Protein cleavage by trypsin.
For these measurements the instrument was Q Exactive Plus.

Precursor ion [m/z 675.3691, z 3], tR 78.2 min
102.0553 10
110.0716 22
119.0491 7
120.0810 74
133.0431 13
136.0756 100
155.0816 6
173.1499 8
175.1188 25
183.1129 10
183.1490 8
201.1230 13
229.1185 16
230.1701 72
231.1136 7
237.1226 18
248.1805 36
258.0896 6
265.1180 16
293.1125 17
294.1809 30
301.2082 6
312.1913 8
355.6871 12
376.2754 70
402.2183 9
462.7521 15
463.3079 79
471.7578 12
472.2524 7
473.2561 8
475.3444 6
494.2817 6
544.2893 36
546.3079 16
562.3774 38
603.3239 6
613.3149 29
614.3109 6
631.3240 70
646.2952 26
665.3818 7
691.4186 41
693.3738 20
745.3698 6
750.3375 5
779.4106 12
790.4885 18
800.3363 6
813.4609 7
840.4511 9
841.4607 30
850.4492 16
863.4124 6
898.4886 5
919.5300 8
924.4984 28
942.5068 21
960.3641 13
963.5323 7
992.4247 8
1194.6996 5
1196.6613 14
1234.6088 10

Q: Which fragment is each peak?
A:
376.2754,y1+
463.3079,y2+
562.3774,y3+
691.4186,y4+
790.4885,y5+
919.5300,y6+
402.2183,b2+
473.2561,b3+
544.2893,b4+
631.3240,b5+
841.4607,b7+
942.5068,b8+
1234.6088,b10+
613.3149,b5-H2O+
924.4984,b8-H2O+
813.4609,a7+
201.1230,int. EV-CO
229.1185,int. EV
237.1226,int. TY-CO
265.1180,int. TY
293.1125,int. YE
294.1809,int. PLT-H2O
312.1913,int. PLT
102.0553,immonium E
136.0756,immonium Y
230.1701,intact tag

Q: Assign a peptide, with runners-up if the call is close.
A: (tmt)-GDAASPLTYEVEVSK(tmt) (prob. 99%)

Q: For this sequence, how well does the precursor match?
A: From the calculated m/z, 675.3699, an error of -1.2 ppm follows.

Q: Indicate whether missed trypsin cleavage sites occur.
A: No missed sites.